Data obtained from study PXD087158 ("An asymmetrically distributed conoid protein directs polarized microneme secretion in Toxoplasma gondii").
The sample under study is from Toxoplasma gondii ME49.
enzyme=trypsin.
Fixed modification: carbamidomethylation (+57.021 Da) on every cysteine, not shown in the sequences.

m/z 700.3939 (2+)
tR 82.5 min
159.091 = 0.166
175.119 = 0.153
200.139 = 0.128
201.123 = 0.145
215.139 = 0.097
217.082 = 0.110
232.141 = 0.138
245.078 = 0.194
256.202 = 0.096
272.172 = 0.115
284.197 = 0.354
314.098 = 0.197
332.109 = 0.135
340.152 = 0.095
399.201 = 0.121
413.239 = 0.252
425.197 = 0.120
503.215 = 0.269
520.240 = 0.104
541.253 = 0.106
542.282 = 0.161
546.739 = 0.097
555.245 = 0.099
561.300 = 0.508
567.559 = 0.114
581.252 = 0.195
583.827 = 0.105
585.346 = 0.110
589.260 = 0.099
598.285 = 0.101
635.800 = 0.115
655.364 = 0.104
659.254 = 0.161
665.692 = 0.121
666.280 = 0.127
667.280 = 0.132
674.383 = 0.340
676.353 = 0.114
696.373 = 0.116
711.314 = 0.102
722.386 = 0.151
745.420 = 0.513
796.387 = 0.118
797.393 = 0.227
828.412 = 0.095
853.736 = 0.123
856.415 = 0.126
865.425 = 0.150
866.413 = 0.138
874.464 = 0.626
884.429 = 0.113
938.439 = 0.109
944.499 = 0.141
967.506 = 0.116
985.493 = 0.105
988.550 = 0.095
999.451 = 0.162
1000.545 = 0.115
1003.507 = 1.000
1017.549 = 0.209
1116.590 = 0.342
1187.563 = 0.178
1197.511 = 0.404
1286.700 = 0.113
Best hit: LGIIEEAISELGR [99%]
PTMs: none
Molecular formula: C61H106N16O21
Precursor error: +1.0 ppm
Cleavages seen: 9 of 12
Protein: Dihydropteroate synthase (TGME49_259550, A0A125YMN5)
Taxon: Toxoplasma gondii
Stretches of unproven order: G2-I3, S9-L11
Annotated peaks:
mz,ion
175.119,y(1)
232.141,y(2)
561.300,y(5)
674.383,y(6)
745.420,y(7)
874.464,y(8)
1003.507,y(9)
1116.590,y(10)
1286.700,y(12)
284.197,b(3)
655.364,b(6)
985.493,y(9)-H2O
256.202,a(3)
413.239,internal-GIIE